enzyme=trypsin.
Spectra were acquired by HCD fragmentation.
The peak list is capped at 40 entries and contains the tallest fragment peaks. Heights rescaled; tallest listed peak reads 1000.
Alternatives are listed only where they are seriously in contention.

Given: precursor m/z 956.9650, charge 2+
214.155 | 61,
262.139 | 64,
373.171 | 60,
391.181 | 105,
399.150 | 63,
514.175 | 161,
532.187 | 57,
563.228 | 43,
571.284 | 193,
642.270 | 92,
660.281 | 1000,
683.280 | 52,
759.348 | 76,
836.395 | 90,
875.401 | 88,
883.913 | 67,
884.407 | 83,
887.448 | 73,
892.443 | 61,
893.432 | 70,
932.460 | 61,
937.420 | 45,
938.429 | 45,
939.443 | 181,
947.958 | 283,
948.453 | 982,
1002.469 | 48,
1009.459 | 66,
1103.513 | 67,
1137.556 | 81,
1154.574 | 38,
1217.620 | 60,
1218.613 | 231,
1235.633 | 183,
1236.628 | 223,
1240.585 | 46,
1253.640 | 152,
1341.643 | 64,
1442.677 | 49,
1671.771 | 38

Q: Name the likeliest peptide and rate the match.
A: {"QLTQTTHTDKVPGDEDK": 0.99}

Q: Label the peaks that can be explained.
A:
ion	m/z
a2	214.155
y2	262.139
y3-H2O	373.171
y3	391.181
int(PGDE)	399.150
int(PGDED)	514.175
y5	563.228
y6-H2O	642.270
y6	660.281
y7	759.348
y15^2	836.395
b16-NH3^2	875.401
b16^2	883.913
y16-NH3^2	884.407
y8	887.448
b8-H2O	893.432
precursor-H2O^2	947.958
precursor-NH3^2	948.453
y9	1002.469
b9-NH3	1009.459
y10	1103.513
b10-NH3	1137.556
b10	1154.574
b11-H2O	1235.633
b11-NH3	1236.628
y11	1240.585
b11	1253.640
y12	1341.643
y13	1442.677
y15	1671.771